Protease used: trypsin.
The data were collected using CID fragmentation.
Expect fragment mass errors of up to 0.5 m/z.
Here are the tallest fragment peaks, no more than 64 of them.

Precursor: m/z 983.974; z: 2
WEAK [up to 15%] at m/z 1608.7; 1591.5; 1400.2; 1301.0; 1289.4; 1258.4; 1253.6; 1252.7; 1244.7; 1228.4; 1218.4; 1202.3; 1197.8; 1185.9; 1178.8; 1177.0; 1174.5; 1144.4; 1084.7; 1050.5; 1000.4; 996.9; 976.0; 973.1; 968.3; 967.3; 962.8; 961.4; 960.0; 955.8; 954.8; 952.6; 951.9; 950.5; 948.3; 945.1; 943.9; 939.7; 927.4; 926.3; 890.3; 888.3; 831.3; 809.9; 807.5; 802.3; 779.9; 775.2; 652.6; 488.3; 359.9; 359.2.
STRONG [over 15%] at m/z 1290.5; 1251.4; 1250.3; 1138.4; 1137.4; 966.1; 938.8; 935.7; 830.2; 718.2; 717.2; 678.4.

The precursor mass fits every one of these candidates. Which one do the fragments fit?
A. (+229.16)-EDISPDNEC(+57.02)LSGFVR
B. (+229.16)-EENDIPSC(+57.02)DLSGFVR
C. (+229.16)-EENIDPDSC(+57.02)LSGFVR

B, peptide (+229.16)-EENDIPSC(+57.02)DLSGFVR. Count the b and y ions that match: 6 for A, 11 for B and 9 for C.

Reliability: 99%
Ions assigned:
* 359.2 = b1
* 678.4 = y6
* 717.2 = b4
* 718.2 = b4 iso1
* 775.2 = y7-18
* 802.3 = a5
* 830.2 = b5
* 831.3 = b5 iso1
* 927.4 = b6
* 1137.4 = y10
* 1138.4 = y10 iso1
* 1174.5 = b8
* 1250.3 = y11
* 1251.4 = y11 iso1
* 1289.4 = b9
* 1591.5 = y14-17